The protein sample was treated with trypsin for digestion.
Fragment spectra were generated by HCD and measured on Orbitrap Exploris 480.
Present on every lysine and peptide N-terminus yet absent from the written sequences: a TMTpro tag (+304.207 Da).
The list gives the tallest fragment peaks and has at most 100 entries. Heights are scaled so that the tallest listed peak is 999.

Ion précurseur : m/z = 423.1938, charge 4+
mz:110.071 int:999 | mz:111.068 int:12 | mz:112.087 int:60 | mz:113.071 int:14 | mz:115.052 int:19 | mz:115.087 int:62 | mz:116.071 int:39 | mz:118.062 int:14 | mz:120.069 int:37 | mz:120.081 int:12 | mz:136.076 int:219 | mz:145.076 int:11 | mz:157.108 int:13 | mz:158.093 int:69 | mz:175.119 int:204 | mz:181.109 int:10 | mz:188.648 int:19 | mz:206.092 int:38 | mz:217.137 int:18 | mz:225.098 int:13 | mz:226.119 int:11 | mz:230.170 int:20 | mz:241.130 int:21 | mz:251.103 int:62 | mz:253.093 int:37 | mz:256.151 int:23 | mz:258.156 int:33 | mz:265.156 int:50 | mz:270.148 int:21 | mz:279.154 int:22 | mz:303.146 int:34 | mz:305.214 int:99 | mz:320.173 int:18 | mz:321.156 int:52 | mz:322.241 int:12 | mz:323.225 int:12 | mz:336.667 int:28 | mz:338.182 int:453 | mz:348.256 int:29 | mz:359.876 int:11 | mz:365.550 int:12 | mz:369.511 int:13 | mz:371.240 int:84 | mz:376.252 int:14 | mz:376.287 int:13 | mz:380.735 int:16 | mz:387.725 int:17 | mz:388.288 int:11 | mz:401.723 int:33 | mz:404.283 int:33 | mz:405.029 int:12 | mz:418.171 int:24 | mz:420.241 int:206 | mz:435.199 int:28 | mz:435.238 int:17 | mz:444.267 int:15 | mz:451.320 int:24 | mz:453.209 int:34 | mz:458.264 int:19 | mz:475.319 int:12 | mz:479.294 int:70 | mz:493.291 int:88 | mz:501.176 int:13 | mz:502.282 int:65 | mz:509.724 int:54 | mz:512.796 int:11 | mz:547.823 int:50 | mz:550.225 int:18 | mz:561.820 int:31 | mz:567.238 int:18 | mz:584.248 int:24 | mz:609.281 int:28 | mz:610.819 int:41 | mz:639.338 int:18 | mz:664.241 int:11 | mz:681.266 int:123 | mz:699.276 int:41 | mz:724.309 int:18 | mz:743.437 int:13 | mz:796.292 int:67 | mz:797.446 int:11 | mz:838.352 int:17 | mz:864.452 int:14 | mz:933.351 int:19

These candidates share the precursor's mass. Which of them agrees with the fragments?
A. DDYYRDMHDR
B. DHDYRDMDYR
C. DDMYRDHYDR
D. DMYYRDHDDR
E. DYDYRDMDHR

Best fit: B
Series b and y, matched ions: 3 for A, 11 for B, 3 for C, 2 for D and 3 for E.

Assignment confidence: near certain
Labelled peaks: 110.071 (immonium H), 338.182 (y2), 136.076 (immonium Y), 420.241 (b1), 175.119 (y1), 681.266 (y5-H2O), 305.214 (tag ion), 158.093 (y1-NH3), 112.087 (immonium R-NH3), 509.724 (y7^2), 321.156 (y2-NH3), 699.276 (y5), 253.093 (internal HD), 453.209 (y3), 336.667 (b3^2), 435.199 (y3-H2O), 584.248 (y4), 279.154 (b2^2), 270.148 (b2-H2O^2), 320.173 (y2-H2O), 550.225 (internal DYRD), 567.238 (y8^2), 838.352 (y6-NH3), 369.511 (b6^3), 225.098 (internal HD-CO), 157.108 (y1-H2O)